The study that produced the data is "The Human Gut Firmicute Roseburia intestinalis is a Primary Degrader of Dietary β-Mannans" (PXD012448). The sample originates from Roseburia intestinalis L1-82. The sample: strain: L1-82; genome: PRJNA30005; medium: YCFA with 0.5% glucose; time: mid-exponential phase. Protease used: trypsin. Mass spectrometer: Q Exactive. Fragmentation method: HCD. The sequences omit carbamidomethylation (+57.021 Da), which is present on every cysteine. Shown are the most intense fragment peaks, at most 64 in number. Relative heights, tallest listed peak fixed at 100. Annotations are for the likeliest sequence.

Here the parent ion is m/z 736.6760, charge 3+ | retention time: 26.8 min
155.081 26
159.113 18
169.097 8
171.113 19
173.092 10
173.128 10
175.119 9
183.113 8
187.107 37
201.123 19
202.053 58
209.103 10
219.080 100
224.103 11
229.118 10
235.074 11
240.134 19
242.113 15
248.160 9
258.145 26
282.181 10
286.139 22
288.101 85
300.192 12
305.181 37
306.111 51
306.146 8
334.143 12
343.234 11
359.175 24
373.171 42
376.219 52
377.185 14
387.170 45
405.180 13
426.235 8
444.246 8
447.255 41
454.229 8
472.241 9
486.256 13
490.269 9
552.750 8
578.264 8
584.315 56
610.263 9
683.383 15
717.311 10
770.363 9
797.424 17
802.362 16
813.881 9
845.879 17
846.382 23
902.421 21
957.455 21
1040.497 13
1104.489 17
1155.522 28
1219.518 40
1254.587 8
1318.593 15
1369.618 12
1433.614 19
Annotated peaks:
248.160 y2
305.181 y3
376.219 y4
447.255 y5
584.315 y6
683.383 y7
797.424 y8
957.455 y9
1104.489 y10
552.750 y10++
1219.518 y11
610.263 y11++
1318.593 y12
1433.614 y13
717.311 y13++
802.362 y15++
845.879 y16++
902.421 y17++
219.080 b2
306.111 b3
405.180 b4
1040.497 y10-CH4SO
1155.522 y11-CH4SO
578.264 y11-CH4SO++
1254.587 y12-CH4SO
1369.618 y13-CH4SO
770.363 y15-CH4SO++
813.881 y16-CH4SO++
155.081 b2-CH4SO
242.113 b3-CH4SO
288.101 b3-H2O
387.170 b4-H2O
377.185 a4
159.113 internal-SV-CO
169.097 internal-SV-H2O
171.113 internal-GL
173.128 internal-LS-CO
183.113 internal-LS-H2O
187.107 internal-SV
201.123 internal-LS
209.103 internal-HA
229.118 internal-LD
235.074 internal-M(ox)S
240.134 internal-LSG-H2O
258.145 internal-LSG
282.181 internal-SVL-H2O
286.139 internal-GLD
300.192 internal-SVL
334.143 internal-M(ox)SV
373.171 internal-SGLD
846.382 y16++ M+1
Match: AM(ox)SVLSGLDVDM(ox)CNVHAAGTK
Chance of being right: 99%
Modifications: oxidation on M2 and oxidation on M12 | Chemical formula: C89H150N26O33S3 | Precursor mass error: +1.9 ppm | Intensity explained: 86% | Cleavages seen: 17 of 20 | Protein match: Orotidine 5'-phosphate decarboxylase (pyrF, C7GD17) | Residues: 72-92 | Observed mass: 2207.006 Da | Order taken from the database: A1-M2, G7-L8, T20-K21